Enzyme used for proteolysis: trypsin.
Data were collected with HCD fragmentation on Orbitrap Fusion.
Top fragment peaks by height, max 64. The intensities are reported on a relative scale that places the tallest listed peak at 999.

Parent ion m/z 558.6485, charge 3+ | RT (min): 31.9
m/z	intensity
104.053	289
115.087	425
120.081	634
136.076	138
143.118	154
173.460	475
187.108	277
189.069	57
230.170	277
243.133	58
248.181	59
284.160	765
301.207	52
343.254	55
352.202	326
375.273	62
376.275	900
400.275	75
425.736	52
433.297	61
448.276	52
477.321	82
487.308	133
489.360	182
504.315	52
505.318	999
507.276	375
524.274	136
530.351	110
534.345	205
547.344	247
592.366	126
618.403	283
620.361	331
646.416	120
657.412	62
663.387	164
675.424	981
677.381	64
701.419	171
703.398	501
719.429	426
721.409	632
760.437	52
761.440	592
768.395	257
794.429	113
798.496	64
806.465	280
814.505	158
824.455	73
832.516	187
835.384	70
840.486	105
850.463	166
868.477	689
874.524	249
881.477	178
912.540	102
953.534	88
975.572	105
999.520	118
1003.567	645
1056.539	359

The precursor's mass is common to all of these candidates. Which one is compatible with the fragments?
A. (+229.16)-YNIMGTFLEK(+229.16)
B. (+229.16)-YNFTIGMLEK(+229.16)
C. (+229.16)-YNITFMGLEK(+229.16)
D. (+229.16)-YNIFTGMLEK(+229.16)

C: (+229.16)-YNITFMGLEK(+229.16).

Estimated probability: 0.99
Ion assignments: imm. M 104.053; imm. F 120.081; imm. Y 136.076; internal MG 189.069; tag ion 230.170; internal LE 243.133; y1 376.275; y2-H2O 487.308; y2 505.318; b2 507.276; a3 592.366; y3 618.403; b3 620.361; y4-H2O 657.412; y4 675.424; b4-H2O 703.398; b4 721.409; y5 806.465; a5 840.486; b5-H2O 850.463; b5 868.477; y6 953.534; b6 999.520; b7 1056.539